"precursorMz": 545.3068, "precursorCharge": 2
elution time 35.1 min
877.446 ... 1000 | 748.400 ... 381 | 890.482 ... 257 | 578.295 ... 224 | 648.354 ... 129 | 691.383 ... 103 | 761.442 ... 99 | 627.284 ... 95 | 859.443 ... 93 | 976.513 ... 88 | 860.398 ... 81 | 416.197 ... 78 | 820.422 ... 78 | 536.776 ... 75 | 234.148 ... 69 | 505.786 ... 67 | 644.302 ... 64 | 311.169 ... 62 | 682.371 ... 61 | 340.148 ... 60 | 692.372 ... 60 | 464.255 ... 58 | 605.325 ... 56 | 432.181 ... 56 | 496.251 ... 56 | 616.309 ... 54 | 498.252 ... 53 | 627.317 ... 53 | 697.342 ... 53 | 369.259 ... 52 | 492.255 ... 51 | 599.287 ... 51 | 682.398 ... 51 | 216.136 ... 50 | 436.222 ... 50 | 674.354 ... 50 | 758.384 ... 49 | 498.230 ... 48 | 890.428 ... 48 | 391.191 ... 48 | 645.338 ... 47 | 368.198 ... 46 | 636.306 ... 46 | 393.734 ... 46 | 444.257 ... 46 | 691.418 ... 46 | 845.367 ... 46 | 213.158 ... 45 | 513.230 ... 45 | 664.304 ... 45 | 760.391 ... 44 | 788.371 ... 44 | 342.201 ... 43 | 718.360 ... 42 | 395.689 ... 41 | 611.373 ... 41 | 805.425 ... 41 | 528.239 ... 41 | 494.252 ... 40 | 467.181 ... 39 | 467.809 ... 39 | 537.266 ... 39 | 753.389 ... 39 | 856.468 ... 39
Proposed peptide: LVEGINMVSK
Confidence: confident, 99%
PTMs: none
Cleavages seen: 7 of 9
Source protein: Large ribosomal subunit protein uL24 (rplX, A0A5C6KQQ3)
Species: Phocaeicola dorei
Termini: one end was not made by the enzyme
Stretches of unproven order: M7-V8, S9-K10
Marked peaks: b2 213.158; y2-H2O 216.136; y2 234.148; b3 342.201; internal GINM 416.197; y4 464.255; y5 578.295; y6-NH3 674.354; y6 691.383; y7 748.400; b8 856.468; y8-H2O 859.443; y8 877.446; y9 976.513

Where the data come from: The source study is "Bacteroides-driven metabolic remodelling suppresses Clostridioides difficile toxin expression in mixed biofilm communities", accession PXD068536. Species of origin: Phocaeicola dorei CL02T00C15. Biofilms in SAB+ medium under anaerobic conditions; tryptic digestion; label-free nanoLC (C18 PepSep) coupled to timsTOF Pro in DDA-PASEF mode. Recorded for this sample: strain: CL02T00C15; medium: SAB+ broth. The proteins had been digested by trypsin. Acquired on timsTOF Pro.